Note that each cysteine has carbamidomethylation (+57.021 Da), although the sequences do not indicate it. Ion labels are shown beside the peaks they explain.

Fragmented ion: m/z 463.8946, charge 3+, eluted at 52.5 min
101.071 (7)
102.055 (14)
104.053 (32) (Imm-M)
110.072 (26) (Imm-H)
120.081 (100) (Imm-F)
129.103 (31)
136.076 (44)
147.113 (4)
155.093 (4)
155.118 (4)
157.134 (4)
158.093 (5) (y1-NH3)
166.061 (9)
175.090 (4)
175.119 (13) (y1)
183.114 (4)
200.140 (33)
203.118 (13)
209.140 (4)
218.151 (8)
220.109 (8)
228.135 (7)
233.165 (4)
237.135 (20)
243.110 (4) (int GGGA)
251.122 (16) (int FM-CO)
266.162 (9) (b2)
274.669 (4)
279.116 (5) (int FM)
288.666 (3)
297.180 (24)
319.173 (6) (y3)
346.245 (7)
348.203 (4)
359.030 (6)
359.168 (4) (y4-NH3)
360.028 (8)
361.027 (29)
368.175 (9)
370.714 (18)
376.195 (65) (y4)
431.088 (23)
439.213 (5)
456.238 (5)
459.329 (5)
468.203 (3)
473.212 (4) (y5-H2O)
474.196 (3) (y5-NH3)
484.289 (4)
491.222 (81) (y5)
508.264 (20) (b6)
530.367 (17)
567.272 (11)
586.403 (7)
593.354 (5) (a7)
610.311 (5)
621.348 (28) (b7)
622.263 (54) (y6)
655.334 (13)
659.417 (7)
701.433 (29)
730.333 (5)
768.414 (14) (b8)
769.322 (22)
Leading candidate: HKGGGALFMDGGSR - 0.99
PTMs: none
Calculated monoisotopic mass: 1388.6619 Da
Mass error: +0.0 ppm
Intensity explained: 50%
Cleavages seen: 8 of 13
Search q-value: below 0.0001
Source protein: Large ribosomal subunit protein uL4m (LtaPh_1112600, A0A640KBE3)
Species: Leishmania tarentolae
Order not shown by the fragments: H1-K2, G3-A6, G12-S13

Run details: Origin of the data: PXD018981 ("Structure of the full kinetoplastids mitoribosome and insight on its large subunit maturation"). Species listed for the study: Leishmania tarentolae and Trypanosoma cruzi cruzi. Proteins were proteolysed with trypsin. The mass spectrometer used for acquisition was Q Exactive.